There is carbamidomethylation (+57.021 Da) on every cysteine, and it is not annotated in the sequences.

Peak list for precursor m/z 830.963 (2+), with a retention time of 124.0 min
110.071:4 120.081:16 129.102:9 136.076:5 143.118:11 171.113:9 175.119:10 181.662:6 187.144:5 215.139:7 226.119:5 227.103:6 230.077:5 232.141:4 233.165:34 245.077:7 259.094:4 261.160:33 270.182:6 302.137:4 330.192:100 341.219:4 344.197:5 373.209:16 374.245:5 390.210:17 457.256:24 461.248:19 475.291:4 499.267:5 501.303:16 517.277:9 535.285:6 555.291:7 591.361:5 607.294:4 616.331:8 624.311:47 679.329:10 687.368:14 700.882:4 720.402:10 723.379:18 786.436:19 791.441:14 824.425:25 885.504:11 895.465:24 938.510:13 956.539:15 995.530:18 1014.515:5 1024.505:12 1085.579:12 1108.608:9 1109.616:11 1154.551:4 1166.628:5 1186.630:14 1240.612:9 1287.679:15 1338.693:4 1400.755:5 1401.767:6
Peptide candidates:
  LFLTTEAVVADKPEK, 99%
Mods: none
Chemical formula: C76H125N17O24
Calculated monoisotopic mass: 1659.9083 Da
Backbone bonds with an ion: 11 of 14
Organism: Mycobacterium tuberculosis
Observed mass: 1659.911 Da
Residues the ladder does not order: L1-F2, P13-K15
Fragment annotation:
233.165,a2
261.160,b2
786.436,y7
501.303,y4
120.081,immonium F
373.209,y3
956.539,y9
1287.679,y12
1186.630,y11
687.368,y6
1085.579,y10
885.504,y8
129.102,y1-18
616.331,y5
270.182,internal AVV
1401.767,y13 isotope
1400.755,y13
374.245,b3
341.219,internal AVVA
700.882,y13^2+
302.137,internal TEA
475.291,b4

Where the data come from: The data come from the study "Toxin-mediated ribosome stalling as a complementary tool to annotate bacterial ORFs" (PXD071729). The sample was obtained from Mycobacterium tuberculosis H37Rv. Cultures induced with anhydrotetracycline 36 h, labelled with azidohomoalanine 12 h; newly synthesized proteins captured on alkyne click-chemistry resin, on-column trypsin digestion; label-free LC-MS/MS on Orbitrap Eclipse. Enzyme: trypsin. The mass spectrometer was Orbitrap Eclipse.